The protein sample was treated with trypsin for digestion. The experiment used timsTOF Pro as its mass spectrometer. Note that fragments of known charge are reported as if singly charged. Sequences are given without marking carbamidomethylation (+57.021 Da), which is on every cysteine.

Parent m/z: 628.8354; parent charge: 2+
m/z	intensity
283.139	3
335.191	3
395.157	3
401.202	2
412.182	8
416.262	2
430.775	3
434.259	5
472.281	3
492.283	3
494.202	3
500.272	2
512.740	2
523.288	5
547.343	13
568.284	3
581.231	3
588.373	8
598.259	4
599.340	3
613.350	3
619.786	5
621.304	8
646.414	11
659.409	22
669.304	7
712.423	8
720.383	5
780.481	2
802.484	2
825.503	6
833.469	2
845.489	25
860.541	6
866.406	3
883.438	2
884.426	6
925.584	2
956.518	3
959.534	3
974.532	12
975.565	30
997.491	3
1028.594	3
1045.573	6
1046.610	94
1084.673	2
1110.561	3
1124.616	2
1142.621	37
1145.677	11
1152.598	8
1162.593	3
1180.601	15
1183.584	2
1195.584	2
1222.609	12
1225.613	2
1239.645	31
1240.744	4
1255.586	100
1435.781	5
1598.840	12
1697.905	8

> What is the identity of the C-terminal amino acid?
K (lysine).

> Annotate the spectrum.
mz,ion
588.373,y4
659.409,y5
845.489,y6
974.532,y7
1045.573,y8
523.288,y8++
1142.621,y9
283.139,b3
412.182,b4
598.259,b5
669.304,b6
883.438,b7
1110.561,b9
956.518,y7-H2O
1124.616,y9-H2O
395.157,b4-NH3
581.231,b5-NH3
866.406,b7-NH3

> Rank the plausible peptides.
NPAEWAK[+86.0368]NLK (strong)

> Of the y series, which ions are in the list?
y4, y5, y6, y7, y8 and y9.